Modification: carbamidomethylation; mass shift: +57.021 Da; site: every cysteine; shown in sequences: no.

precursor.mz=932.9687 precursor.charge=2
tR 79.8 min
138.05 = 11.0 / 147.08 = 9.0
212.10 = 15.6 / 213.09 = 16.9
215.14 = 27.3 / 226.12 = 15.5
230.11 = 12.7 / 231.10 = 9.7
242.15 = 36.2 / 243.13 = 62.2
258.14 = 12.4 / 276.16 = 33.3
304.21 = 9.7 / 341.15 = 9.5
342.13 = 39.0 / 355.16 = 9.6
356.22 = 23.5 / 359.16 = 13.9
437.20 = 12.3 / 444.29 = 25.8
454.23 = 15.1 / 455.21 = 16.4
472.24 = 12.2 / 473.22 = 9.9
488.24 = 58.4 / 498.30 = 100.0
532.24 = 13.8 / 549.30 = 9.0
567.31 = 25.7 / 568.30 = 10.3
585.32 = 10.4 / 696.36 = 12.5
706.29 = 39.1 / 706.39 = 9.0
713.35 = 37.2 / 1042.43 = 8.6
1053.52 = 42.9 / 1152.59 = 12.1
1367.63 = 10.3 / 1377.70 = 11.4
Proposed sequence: RLLDPEDVDVPQPDEK [very likely]
PTMs: none | Formula: C80H129N21O30 | Calculated monoisotopic mass: 1863.9214 Da | Mass error: +0.8 ppm | Matched intensity: 45% | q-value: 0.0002 | Protein: Plectin (PLEC, Q15149) | Residues: 371-386
Identified fragments: 276.16 -> y2, 488.24 -> y4, 713.35 -> y6, 1367.63 -> y12, 498.30 -> b4, 1053.52 -> b9, 1152.59 -> b10, 1377.70 -> b12, 258.14 -> y2-H2O, 455.21 -> y8-H2O(2+), 706.39 -> b6-H2O, 341.15 -> internal QPD, 342.13 -> internal DPE

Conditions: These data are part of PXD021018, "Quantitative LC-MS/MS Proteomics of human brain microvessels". Organism: Homo sapiens. Experimental condition: material: brain microvessels; extract: tryptic peptides (FASP). Protein cleavage by trypsin. MS2 spectra: HCD, acquired on Q Exactive HF.